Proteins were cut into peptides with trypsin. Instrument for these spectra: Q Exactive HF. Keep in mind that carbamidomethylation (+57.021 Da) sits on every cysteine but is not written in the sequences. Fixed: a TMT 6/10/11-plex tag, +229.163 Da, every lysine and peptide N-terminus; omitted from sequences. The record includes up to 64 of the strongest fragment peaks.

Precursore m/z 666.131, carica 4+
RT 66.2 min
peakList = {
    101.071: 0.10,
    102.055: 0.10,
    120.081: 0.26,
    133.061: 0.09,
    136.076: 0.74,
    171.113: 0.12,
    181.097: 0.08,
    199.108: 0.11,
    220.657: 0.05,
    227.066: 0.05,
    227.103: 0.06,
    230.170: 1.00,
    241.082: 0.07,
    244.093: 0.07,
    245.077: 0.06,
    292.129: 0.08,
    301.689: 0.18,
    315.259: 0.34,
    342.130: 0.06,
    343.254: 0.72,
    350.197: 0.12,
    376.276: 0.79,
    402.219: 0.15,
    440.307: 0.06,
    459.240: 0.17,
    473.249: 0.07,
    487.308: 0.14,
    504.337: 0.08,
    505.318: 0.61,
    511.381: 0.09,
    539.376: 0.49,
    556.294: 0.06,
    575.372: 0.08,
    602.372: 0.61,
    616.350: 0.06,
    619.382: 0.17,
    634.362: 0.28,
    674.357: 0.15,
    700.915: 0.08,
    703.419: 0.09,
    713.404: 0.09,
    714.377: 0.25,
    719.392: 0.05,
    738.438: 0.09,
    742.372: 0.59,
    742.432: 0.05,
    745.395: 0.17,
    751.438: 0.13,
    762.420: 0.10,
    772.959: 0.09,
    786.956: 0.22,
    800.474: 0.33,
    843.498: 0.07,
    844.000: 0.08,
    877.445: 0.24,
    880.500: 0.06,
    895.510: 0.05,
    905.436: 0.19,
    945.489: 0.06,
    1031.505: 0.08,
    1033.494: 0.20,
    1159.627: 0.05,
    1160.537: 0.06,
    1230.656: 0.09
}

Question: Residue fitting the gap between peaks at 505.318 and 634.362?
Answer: They sit 129.044 apart, and that matches glutamate (E) (residue mass 129.043).

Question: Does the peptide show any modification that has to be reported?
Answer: No.

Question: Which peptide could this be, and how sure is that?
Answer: IPVPEDKYTALVDQEEK [almost certain]

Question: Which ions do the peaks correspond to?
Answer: 101.071 imm(Q); 102.055 imm(E); 136.076 imm(Y); 199.108 int(PE-28); 227.066 int(ED-18); 227.103 int(PE); 230.170 cleaved tag; 244.093 int(DQ); 245.077 int(ED); 315.259 a1; 342.130 int(PED); 343.254 b1; 376.276 y1; 440.307 b2; 487.308 y2-18; 505.318 y2; 511.381 a3; 539.376 b3; 616.350 y3-18; 619.382 b7^2; 634.362 y3; 700.915 b8^2; 742.432 b9-18^2; 745.395 y4-17; 751.438 b9^2; 762.420 y4; 786.956 b10^2; 843.498 b11^2; 844.000 b11^2 M+1; 877.445 y5; 880.500 b6; 895.510 int(PVPEDK)

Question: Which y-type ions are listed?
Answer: y1, y2, y3, y4 and y5.